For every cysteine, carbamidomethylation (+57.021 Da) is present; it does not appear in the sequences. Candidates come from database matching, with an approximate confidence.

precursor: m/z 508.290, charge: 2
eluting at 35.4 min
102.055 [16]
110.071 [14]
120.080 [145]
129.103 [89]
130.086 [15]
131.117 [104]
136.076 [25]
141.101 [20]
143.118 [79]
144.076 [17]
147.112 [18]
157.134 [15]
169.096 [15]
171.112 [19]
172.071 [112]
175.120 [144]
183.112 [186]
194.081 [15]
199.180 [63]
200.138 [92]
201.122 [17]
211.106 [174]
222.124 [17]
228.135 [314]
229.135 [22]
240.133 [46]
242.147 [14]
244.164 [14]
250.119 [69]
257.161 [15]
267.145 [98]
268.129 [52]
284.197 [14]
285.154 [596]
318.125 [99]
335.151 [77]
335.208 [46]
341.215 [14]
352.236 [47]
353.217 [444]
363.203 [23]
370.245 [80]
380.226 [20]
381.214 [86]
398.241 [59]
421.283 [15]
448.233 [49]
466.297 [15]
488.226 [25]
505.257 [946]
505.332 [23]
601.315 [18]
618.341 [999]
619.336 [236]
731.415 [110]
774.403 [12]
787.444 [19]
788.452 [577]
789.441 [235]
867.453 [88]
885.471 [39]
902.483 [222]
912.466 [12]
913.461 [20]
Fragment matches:
- y1 +R, 175.12
- y2 +C, 335.15
- y3 +L, 448.23
- y4 +G, 505.26
- y5 +L, 618.34
- y7 +GL, 788.45
- y8 +N, 902.48
- b2 +LN, 228.14
- b3 +G, 285.15
- b4 +L, 398.24
- y2-17, 318.13
- y4-17, 488.23
- y5-17, 601.32
- y8-17, 885.47
- b2-17, 211.11
- b3-18, 267.15
- b3-17, 268.13
- b4-18, 380.23
- b4-17, 381.21
- a2, 200.14
- a3, 257.16
- a4, 370.25
- int GL-28, 143.12
- int NG-28, 144.08
- int GL, 171.11
- int NG, 172.07
- int GLL, 284.20
Ranked matches:
1. LNGLLGLCR (0.99)
PTMs: only the fixed ones
Theoretical neutral mass: 1014.5644 Da
Intensity explained: 69%
Bonds covered: 8 of 8
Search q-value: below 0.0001
Residues whose order the peaks leave open: none

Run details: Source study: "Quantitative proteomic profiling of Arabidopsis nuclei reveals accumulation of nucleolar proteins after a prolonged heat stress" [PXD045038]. The sample was prepared from Arabidopsis thaliana. Sample details: strain: Col-0; material: seedling nuclei; time: 15-day-old seedlings; medium: MS medium with 1% sucrose; extract: nuclear protein extract. The sample was digested using trypsin. The mass spectrometer used for acquisition was Q Exactive Plus.